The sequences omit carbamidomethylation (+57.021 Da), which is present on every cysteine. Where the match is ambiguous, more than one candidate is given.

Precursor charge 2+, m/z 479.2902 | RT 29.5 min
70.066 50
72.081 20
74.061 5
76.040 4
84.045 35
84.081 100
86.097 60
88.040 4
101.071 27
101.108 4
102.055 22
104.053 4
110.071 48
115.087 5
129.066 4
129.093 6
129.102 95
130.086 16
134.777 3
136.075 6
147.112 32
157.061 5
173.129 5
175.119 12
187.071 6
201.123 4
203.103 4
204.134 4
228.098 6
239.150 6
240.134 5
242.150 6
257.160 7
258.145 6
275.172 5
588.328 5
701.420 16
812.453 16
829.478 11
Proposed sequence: KQLAEIQK [secure, 99%]
Chemical formula: C42H76N12O13
Theoretical neutral mass: 956.5655 Da
Error: +0.4 ppm
Explained intensity: 69%
Backbone bonds with an ion: 5 of 7
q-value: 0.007
Source protein: Merozoite surface protein 1 (PBANKA_0831000, A0A509ALB2)
Protein positions: 241-248
Precursor neutral mass: 956.566 Da
Stretches of unproven order: A4-I6
Marked peaks:
84.045: immonium E-H2O
84.081: immonium K-NH3
86.097: immonium L/I
101.071: immonium Q
101.108: a1
102.055: immonium E
129.102: y1-H2O
130.086: y1-NH3
147.112: y1
239.150: b2-H2O
240.134: b2-NH3
257.160: b2
258.145: y2-NH3
275.172: y2
588.328: y5
701.420: y6
812.453: y7-NH3
829.478: y7

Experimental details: Proteolysis was carried out with trypsin. These spectra were measured on Q Exactive Plus.